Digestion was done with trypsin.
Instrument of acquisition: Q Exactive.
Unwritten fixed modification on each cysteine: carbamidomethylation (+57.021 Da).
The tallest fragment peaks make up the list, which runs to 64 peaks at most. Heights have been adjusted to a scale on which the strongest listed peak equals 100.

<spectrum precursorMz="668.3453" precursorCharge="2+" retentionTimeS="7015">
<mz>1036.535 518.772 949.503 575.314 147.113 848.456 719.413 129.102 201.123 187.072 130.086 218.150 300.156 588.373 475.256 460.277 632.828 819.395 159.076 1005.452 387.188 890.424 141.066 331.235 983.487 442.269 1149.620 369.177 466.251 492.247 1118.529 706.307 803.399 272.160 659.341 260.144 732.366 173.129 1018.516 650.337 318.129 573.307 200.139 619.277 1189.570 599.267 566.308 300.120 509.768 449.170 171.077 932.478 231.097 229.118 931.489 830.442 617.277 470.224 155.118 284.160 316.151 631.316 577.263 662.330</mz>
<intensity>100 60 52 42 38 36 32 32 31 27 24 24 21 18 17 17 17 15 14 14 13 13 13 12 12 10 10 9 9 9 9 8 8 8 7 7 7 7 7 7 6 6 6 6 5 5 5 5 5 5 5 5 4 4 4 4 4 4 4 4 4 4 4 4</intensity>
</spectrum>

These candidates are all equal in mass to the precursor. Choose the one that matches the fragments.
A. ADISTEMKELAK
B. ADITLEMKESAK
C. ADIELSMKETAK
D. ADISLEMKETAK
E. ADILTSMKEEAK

Best fit: A
Matched b and y ion counts: 20 for A, 11 for B, 11 for C, 14 for D and 12 for E.

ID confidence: 0.99
Peak identities:
1036.535 → y9
518.772 → y9(2+)
949.503 → y8
575.314 → y10(2+)
147.113 → y1
848.456 → y7
719.413 → y6
129.102 → y1-H2O
201.123 → y2-NH3
187.072 → b2
130.086 → y1-NH3
218.150 → y2
300.156 → b3
588.373 → y5
475.256 → y8(2+)
460.277 → y4
632.828 → y11(2+)
159.076 → a2
1005.452 → b9
387.188 → b4
331.235 → y3
442.269 → y4-H2O
1149.620 → y10
369.177 → b4-H2O
466.251 → y8-H2O(2+)
272.160 → a3
659.341 → parent-H2O(2+)
260.144 → internal-MK
1018.516 → y9-H2O
318.129 → internal-STE
200.139 → y2-H2O
1189.570 → b11
599.267 → b6-H2O
566.308 → y10-H2O(2+)
300.120 → internal-STE-H2O
509.768 → y9-H2O(2+)
449.170 → internal-STEM
932.478 → y8-NH3
231.097 → internal-TE
229.118 → internal-DI
931.489 → y8-H2O
830.442 → y7-H2O
617.277 → b6
470.224 → b5-H2O
316.151 → internal-DIS